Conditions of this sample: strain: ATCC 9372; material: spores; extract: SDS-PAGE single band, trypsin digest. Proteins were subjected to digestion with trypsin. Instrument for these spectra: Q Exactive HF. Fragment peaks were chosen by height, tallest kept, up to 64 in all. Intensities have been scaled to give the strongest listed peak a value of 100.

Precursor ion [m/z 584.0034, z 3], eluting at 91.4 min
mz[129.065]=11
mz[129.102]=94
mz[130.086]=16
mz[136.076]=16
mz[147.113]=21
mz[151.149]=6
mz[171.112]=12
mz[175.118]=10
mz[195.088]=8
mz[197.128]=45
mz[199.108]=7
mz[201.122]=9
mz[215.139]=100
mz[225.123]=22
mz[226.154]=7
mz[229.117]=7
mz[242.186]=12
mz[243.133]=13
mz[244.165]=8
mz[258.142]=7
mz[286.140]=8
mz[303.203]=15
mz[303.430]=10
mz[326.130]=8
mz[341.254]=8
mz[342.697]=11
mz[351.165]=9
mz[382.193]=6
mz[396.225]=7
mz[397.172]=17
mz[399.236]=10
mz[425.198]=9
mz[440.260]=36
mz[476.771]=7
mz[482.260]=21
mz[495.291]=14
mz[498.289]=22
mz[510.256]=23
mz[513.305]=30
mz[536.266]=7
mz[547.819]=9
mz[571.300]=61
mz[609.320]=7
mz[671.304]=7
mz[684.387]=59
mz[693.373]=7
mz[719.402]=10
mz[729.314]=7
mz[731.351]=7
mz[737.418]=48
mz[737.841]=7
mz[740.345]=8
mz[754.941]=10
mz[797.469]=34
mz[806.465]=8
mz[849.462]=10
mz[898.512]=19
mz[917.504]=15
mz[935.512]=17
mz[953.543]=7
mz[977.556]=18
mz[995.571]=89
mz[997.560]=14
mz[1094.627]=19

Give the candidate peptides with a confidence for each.
ELGDIKVPTLIMHGVK
Posterior probability: 0.99

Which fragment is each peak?
147.113 y_1; 303.203 y_3; 440.260 y_4; 571.300 y_5; 684.387 y_6; 342.697 y_6++; 797.469 y_7; 399.236 y_7++; 898.512 y_8; 995.571 y_9; 498.289 y_9++; 1094.627 y_10; 547.819 y_10++; 243.133 b_2; 129.102 y_1-H2O; 130.086 y_1-NH3; 977.556 y_9-H2O; 225.123 b_2-H2O; 397.172 b_4-H2O; 510.256 b_5-H2O; 737.418 b_7-H2O; 935.512 b_9-H2O; 215.139 a_2; 171.112 internal-LG; 195.088 internal-HG; 197.128 internal-VP; 199.108 internal-PT; 201.122 internal-DI-CO; 229.117 internal-DI; 242.186 internal-IK; 286.140 internal-LGD; 326.130 internal-MHG; 341.254 internal-IKV; 382.193 internal-IMH; 425.198 internal-MHGV; 693.373 internal-PTLIMH

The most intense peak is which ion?
m/z 215.139: a_2, the first 2 residues (EL), charge 1+, minus CO.

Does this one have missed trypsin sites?
1 skipped, after K6.

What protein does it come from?
Hydrolase (BATR1942_03085, A0ABN3Z6U3), residues 204 to 219.